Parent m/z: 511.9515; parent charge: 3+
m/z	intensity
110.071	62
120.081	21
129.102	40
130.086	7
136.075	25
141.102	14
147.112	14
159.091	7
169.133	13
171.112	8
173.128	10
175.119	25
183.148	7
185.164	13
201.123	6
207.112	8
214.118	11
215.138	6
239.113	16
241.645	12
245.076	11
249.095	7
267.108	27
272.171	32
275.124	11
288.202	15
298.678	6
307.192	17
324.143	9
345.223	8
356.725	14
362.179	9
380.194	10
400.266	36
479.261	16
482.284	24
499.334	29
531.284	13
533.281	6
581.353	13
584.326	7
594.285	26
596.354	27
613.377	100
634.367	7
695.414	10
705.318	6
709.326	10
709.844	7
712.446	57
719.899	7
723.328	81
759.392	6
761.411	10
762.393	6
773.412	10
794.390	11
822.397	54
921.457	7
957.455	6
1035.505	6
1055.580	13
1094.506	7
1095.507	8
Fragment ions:
110.071,immonium H
175.119,y1+
214.118,int. VN
239.113,a2+
245.076,int. DE
249.095,b2-H2O+
267.108,b2+
272.171,y2+
298.678,y5-NH3++
307.192,y5++
356.725,y6++
362.179,b3-H2O+
380.194,b3+
400.266,y3+
479.261,b4+
499.334,y4+
594.285,b5+
596.354,y5-NH3+
613.377,y5+
634.367,y11++
695.414,y6-NH3+
705.318,b6-H2O+
712.446,y6+
723.328,b6+
822.397,b7+
921.457,b8+
1035.505,b9+
1055.580,y9+
Proposed peptide: HELVDEVVNVKPR
Estimated confidence: very high
Chemical formula: C67H112N20O21; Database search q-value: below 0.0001; Order not shown by the fragments: H1-E2

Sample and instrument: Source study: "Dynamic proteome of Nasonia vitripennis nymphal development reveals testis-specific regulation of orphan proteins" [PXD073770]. The sample comes from Nasonia vitripennis. Digested with trypsin. The mass spectrometer used for acquisition was Q Exactive HF.